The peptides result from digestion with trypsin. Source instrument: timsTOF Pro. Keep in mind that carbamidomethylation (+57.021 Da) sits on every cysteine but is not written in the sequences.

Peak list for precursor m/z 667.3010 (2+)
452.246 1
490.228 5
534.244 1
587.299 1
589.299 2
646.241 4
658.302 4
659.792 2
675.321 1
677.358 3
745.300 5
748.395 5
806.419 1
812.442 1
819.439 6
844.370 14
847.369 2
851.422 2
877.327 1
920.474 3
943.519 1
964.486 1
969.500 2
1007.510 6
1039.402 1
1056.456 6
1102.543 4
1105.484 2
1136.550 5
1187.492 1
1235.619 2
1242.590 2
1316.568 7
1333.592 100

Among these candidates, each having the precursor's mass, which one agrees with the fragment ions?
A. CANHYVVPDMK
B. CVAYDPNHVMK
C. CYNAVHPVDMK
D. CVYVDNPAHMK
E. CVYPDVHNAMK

A, namely CANHYVVPDMK. b and y ions that find a matching peak: 10 for A, 3 for B, 5 for C, 3 for D and 3 for E.

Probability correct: 0.99
Peaks accounted for: 490.228 [y4]; 587.299 [y10++]; 589.299 [y5]; 646.241 [b5]; 658.302 [precursor-H2O++]; 745.300 [b6]; 844.370 [b7]; 851.422 [y7]; 1056.456 [b9]; 1102.543 [y9]; 1187.492 [b10]; 1333.592 [precursor]